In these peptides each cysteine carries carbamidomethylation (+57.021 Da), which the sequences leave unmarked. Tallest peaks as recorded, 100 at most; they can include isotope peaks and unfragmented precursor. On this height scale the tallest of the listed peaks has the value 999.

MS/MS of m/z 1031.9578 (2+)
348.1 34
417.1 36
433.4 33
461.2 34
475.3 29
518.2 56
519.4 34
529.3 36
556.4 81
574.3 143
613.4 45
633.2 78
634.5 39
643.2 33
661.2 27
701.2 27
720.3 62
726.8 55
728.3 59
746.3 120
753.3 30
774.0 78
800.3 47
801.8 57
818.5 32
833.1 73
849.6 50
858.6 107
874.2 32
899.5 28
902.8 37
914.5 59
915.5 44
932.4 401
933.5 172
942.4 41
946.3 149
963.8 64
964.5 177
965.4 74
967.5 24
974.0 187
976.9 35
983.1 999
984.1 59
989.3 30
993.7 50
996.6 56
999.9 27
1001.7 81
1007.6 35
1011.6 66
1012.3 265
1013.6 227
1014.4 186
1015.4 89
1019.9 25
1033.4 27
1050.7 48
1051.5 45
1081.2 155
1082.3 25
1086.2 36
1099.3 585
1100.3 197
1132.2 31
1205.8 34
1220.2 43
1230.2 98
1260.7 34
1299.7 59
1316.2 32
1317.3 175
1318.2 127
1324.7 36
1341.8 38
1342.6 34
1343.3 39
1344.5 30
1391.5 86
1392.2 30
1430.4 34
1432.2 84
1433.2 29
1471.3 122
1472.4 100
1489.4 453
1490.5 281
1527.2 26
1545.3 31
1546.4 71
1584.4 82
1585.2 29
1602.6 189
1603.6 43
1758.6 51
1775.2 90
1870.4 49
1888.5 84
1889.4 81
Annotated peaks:
417.1  y3+ +ELR
518.2  y4+ +T
633.2  y5+ +D
720.3  y6+ +S
932.4  y8+ +PD
1099.3  y9+ +S[Phospho]
1230.2  y10+ +M
1317.3  y11+ +S
1432.2  y12+ +D
1489.4  y13+ +G
1602.6  y14+ +I
801.8  y14++
858.6  y15++ +L
348.1  b3+ +VTF
461.2  b4+ +L
574.3  b5+ +I
746.3  b7+ +GD
964.5  b9+ +SM
1343.3  b12+ +S[Phospho]PD
1430.4  b13+ +S
1888.5  b17+
1391.5  y13-H3PO4+
1471.3  y13-H2O+
1584.4  y14-H2O+
556.4  b5-H2O+
613.4  b6-H2O+
728.3  b7-H2O+
946.3  b9-H2O+
983.1  prec-H3PO4++
933.5  y8+ isotope
965.4  b9+ isotope
1100.3  y9+ isotope
1318.2  y11+ isotope
1433.2  y12+ isotope
1472.4  y13-H2O+ isotope
1490.5  y13+ isotope
1603.6  y14+ isotope
1889.4  b17+ isotope
Interpretation: VTFLIGDSMS[Phospho]PDSDTELR
Confidence: possible
Other contenders: VTFLIGDSMSPDS[Phospho]DTELR - possible
Source protein: Folliculin-interacting protein 1 (Fnip1, Q68FD7); Species: Mus musculus

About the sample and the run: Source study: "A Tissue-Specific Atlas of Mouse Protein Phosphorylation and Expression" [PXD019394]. Sample origin: Mus musculus. Cleavage enzyme: trypsin. Acquired on LTQ Orbitrap with CID. Fragments were measured at unit resolution, so match them within 0.5 m/z.